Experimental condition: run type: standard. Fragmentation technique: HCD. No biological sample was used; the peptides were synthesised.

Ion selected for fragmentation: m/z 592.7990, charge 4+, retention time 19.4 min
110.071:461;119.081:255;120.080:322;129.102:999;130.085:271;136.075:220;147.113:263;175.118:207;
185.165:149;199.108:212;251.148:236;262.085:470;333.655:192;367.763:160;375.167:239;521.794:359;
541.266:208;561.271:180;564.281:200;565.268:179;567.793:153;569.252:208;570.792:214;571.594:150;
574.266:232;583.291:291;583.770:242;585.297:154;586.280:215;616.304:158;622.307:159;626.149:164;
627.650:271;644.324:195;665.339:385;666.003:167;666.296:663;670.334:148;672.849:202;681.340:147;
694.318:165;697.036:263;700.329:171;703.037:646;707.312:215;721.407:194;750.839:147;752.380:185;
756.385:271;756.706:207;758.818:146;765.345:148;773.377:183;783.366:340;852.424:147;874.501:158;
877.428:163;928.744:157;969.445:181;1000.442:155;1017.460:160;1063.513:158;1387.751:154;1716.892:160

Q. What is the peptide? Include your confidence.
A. TC[Carbamidomethyl]LIQHQRIHTGEKPYAC[Carbamidomethyl]R, probability 99%

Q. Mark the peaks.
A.
110.071 Imm-H
136.075 Imm-Y
175.118 y1
262.085 b2
333.655 y5^2
375.167 b3
541.266 y9^2
569.252 y4
616.304 b5
627.650 y15^3
665.339 y16^3
666.296 y5
703.037 y17^3
756.385 y18^3
1063.513 y9-H2O

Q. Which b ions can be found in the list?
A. b2, b3 and b5.